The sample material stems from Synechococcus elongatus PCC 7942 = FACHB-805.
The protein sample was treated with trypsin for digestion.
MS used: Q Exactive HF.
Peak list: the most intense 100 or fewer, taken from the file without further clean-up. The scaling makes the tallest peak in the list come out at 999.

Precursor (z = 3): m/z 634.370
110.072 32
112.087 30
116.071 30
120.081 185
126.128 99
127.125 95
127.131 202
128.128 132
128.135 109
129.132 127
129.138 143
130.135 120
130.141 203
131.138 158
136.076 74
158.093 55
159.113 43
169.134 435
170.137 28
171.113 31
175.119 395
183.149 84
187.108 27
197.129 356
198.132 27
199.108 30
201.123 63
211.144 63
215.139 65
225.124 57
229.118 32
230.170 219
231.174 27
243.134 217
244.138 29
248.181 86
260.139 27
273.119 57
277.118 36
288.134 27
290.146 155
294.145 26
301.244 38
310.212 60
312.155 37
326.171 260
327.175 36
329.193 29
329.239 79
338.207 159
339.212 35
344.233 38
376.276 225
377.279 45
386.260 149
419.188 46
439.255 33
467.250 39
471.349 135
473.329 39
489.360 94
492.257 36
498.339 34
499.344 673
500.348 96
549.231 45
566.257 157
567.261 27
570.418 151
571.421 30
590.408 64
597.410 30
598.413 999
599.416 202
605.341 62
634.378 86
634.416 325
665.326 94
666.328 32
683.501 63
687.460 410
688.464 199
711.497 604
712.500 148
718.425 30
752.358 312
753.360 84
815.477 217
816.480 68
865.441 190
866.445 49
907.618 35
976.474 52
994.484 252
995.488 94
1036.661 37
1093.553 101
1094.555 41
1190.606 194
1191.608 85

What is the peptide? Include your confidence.
(+229.16)-VGLVIPVEISVFEDR (high, 99%)

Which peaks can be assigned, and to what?
112.087 = immonium R-NH3; 120.081 = immonium F; 126.128 = reporter ion; 127.125 = reporter ion; 127.131 = reporter ion; 128.128 = reporter ion; 128.135 = reporter ion; 129.132 = reporter ion; 129.138 = reporter ion; 130.135 = reporter ion; 130.141 = reporter ion; 131.138 = reporter ion; 158.093 = y1-NH3; 159.113 = int(SV-CO); 169.134 = int(PV-CO); 170.137 = int(PV-CO) 13C; 171.113 = int(GL); 175.119 = y1; 183.149 = int(IP-CO); 187.108 = int(SV); 197.129 = int(PV); 198.132 = int(PV) 13C; 201.123 = int(IS); 211.144 = int(IP); 215.139 = int(EI-CO); 225.124 = int(EI-H2O); 229.118 = int(VE); 230.170 = whole tag; 231.174 = whole tag 13C; 243.134 = int(EI); 244.138 = int(EI) 13C; 273.119 = y2-NH3; 277.118 = int(FE); 290.146 = y2; 301.244 = a1; 310.212 = int(VIP); 326.171 = int(PVE); 327.175 = int(PVE) 13C; 329.239 = b1; 386.260 = b2; 419.188 = y3; 439.255 = int(IPVE); 471.349 = a3; 499.344 = b3; 500.348 = b3 13C; 549.231 = y4-NH3; 566.257 = y4; 567.261 = y4 13C; 570.418 = a4; 571.421 = a4 13C; 598.413 = b4; 599.416 = b4 13C; 665.326 = y5; 666.328 = y5 13C; 683.501 = a5; 711.497 = b5; 712.500 = b5 13C; 752.358 = y6; 753.360 = y6 13C; 865.441 = y7; 866.445 = y7 13C; 907.618 = b7; 976.474 = y8-H2O; 994.484 = y8; 995.488 = y8 13C; 1036.661 = b8; 1093.553 = y9; 1094.555 = y9 13C; 1190.606 = y10; 1191.608 = y10 13C

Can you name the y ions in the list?
y1, y2, y3, y4, y5, y6, y7, y8, y9 and y10.

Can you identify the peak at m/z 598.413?
Peak m/z 598.413 -> b4: the first 4 residues (VGLV), charge 1+.

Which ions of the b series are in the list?
b1, b2, b3, b4, b5, b7 and b8.